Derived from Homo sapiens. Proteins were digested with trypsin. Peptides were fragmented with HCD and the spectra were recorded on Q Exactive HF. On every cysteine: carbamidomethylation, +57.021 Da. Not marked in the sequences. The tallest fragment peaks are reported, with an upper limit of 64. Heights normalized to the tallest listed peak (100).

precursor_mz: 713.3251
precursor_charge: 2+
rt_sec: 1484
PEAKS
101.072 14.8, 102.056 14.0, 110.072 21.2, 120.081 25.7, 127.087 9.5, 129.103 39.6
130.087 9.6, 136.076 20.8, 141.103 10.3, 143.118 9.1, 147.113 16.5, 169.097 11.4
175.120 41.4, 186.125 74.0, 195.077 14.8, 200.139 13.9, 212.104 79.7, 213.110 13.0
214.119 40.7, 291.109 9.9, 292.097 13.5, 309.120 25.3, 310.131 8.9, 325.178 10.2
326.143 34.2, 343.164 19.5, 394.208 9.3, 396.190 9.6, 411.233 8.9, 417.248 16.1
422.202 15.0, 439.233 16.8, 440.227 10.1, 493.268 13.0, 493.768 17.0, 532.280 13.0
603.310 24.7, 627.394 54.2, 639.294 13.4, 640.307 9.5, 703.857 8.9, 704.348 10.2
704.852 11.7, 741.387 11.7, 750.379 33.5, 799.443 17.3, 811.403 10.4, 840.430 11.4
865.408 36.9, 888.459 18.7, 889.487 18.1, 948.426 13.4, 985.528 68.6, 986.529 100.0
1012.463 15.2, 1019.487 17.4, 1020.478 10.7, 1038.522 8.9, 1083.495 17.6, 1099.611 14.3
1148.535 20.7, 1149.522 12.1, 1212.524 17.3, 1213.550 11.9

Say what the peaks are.
102.056	imm E
120.081	imm F
175.120	y1
186.125	a2
214.119	b2
343.164	b3
396.190	b4-H2O
417.248	y3
532.280	y4
603.310	y5
750.379	y6
865.408	y7
1019.487	y9-CH4SO
1083.495	y9
1148.535	y10-CH4SO
1212.524	y10

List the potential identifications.
NVEAM[Oxidation]N[Deamidated]FADIER
Est. probability: 0.99
Close rivals: none close

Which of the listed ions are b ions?
b2 and b3.

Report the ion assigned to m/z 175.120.
The ion y1 accounts for m/z 175.120: the last residue (R), charge 1+.

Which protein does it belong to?
Dihydrolipoyllysine-residue succinyltransferase component of 2-oxoglutarate dehydrogenase complex, mitochondrial (DLST, P36957), residues 334 to 345.

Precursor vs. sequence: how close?
theoretical_mz=713.3194; error=+8.0 ppm.